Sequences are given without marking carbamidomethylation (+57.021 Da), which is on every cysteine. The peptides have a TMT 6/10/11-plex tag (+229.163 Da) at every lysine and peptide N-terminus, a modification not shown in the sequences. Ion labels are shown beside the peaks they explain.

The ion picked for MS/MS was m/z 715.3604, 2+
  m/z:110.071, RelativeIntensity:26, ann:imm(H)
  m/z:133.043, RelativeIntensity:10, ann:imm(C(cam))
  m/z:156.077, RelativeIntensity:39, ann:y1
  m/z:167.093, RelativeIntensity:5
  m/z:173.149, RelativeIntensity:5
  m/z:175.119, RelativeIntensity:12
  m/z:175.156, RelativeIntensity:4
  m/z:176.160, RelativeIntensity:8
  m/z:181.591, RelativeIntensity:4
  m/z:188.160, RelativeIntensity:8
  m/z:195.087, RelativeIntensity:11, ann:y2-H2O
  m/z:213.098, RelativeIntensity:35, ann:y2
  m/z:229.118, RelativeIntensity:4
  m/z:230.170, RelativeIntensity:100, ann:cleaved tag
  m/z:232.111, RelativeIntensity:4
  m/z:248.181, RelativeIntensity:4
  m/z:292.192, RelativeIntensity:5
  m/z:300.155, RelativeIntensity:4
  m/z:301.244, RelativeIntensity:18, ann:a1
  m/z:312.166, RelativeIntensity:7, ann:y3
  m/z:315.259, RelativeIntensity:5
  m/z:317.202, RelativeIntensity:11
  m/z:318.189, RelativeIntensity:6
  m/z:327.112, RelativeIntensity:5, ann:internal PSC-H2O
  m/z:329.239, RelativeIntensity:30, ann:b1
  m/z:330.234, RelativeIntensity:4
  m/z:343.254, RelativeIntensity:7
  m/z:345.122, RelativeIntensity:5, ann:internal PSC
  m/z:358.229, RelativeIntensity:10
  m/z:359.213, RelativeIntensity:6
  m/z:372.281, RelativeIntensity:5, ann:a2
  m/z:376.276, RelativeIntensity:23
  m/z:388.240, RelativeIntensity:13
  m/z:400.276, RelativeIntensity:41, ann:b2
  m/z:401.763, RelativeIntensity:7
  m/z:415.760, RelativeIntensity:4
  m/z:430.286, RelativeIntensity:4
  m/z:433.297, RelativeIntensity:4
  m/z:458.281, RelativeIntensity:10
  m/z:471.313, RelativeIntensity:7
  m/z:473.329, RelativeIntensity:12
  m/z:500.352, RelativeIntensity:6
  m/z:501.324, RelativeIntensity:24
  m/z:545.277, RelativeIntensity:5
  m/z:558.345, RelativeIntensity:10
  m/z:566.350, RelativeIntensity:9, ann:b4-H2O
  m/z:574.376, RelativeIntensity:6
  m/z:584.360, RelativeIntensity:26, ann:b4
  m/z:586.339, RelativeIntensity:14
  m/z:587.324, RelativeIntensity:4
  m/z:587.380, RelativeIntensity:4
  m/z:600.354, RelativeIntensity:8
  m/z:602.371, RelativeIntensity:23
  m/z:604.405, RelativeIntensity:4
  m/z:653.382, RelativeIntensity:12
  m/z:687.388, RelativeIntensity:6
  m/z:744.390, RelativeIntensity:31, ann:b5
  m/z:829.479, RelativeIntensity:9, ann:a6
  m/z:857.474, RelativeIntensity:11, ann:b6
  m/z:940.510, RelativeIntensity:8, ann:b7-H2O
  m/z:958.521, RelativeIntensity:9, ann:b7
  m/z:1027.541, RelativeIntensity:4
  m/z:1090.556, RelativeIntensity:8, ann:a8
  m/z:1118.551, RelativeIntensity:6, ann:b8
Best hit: VAPSCLTCVGH
Confidence in the match: 0.99
Modified residues: only the fixed ones
Formula: C57[13C]4H101N16[15N]O18S2
Monoisotopic mass: 1428.7056 Da
Precursor error: +0.4 ppm
Backbone bonds with an ion: 9 of 10
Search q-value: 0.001

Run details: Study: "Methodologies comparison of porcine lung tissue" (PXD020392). The sample was sourced from Sus scrofa domesticus. Experimental condition: material: lung tissue; tmt mix: control and hydrogen sulfide inhalation lung samples; fraction: fraction 4. Proteins were proteolysed with trypsin. Data were collected with HCD fragmentation on Orbitrap Fusion Lumos.